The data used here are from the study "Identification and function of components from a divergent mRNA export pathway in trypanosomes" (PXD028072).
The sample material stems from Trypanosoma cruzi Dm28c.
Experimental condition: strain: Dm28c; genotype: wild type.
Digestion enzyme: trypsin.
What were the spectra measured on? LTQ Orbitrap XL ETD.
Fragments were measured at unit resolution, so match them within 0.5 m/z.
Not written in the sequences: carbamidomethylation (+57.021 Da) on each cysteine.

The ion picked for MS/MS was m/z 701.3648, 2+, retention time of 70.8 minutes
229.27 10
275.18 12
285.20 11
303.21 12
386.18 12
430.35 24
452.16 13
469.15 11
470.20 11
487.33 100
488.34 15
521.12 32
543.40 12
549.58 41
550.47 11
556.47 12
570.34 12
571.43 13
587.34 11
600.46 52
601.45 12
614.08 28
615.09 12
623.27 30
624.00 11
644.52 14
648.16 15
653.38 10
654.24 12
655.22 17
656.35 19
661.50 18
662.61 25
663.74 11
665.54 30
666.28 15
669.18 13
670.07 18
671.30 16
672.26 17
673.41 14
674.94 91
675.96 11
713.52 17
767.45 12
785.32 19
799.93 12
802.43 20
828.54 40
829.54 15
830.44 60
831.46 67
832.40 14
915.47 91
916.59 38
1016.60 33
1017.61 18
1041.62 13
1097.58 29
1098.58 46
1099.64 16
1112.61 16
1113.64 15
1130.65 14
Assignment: (ac)-DNNTSDLLGGLLK, 55%
Peak labels:
mz,ion
386.18,b3+
430.35,y4+
469.15,b4-H2O+
487.33,y5+
488.34,y5+ 13C
600.46,y6+
601.45,y6+ 13C
672.26,b6-NH3+
713.52,y7+
785.32,b7-NH3+
802.43,b7+
828.54,y8+
829.54,y8+ 13C
915.47,b8+ or y9+
1016.60,y10+
1017.61,y10+ 13C
1130.65,y11+